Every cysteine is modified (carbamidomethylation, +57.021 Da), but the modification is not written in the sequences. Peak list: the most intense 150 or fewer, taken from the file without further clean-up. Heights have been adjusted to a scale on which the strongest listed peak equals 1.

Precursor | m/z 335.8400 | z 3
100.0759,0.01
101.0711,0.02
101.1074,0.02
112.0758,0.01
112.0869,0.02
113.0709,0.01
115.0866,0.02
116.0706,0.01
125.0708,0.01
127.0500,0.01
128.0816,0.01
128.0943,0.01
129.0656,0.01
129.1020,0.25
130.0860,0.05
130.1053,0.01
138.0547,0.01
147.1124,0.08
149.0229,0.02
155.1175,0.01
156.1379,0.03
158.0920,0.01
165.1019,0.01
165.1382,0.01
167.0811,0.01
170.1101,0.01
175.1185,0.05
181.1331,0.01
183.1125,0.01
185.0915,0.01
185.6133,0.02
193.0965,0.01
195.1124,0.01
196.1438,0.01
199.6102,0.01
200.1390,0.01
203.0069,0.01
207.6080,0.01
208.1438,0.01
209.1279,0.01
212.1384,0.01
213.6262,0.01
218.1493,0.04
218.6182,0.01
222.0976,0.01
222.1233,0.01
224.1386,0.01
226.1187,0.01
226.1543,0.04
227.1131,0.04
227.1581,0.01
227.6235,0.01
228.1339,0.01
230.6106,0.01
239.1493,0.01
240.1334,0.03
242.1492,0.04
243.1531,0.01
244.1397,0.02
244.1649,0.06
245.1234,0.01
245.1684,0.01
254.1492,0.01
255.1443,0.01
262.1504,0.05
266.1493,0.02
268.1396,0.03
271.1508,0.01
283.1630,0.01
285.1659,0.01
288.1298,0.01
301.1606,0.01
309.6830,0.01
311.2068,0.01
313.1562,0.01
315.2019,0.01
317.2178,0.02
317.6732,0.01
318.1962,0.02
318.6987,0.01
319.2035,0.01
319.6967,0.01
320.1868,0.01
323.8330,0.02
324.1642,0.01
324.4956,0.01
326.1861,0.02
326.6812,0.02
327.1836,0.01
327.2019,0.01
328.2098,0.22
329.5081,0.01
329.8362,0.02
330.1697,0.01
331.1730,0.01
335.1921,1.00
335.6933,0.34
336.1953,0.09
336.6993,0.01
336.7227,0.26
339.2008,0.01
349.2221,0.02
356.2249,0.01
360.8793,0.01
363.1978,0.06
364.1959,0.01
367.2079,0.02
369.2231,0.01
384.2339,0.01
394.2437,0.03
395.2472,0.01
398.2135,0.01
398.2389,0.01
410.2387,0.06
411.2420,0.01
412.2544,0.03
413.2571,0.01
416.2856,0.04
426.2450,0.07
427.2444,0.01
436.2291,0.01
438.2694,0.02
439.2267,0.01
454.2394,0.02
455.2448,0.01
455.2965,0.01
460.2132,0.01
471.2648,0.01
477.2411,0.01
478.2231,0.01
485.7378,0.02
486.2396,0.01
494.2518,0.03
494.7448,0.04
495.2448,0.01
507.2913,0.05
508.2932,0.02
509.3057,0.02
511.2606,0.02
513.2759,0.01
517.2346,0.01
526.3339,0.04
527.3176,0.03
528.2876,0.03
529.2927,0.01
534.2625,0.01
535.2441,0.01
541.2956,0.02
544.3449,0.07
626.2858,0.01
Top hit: QRVSGN(deam)TSR (0.99)
Elemental formula: C38H68N16O16 | Calculated monoisotopic mass: 1004.4999 Da | Precursor error: -1.7 ppm | Share of listed intensity explained: 11% | Bond coverage: 8 of 8 | Protein: Heterogeneous nuclear ribonucleoproteins C1/C2 (HNRNPC, P07910) | Taxon: Homo sapiens | Measured neutral mass: 1004.498 Da
Labelled peaks: 175.1185 = y1, 262.1504 = y2, 363.1978 = y3, 478.2231 = y4, 535.2441 = y5, 439.2267 = y8++, 285.1659 = b2, 384.2339 = b3, 471.2648 = b4, 528.2876 = b5, 158.0920 = y1-NH3, 244.1397 = y2-H2O, 245.1234 = y2-NH3, 460.2132 = y4-H2O, 230.6106 = y4-H2O++, 517.2346 = y5-H2O, 268.1396 = b2-NH3, 367.2079 = b3-NH3, 454.2394 = b4-NH3, 227.6235 = b4-NH3++, 511.2606 = b5-NH3, 626.2858 = b6-NH3, 313.1562 = b6-H2O++, 101.0711 = a1, 329.8362 = p-H2O+++, 112.0869 = imm(R-NH3), 330.1697 = p-H2O+++ M+1, 455.2448 = b4-NH3 M+1, 529.2927 = b5 M+1

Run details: Taxonomy: Homo sapiens. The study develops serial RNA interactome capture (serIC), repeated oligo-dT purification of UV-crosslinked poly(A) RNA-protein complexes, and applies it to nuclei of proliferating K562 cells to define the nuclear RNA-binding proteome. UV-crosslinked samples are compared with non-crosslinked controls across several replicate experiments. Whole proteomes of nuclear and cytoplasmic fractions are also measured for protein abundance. The sample was digested using trypsin. Acquired with HCD fragmentation.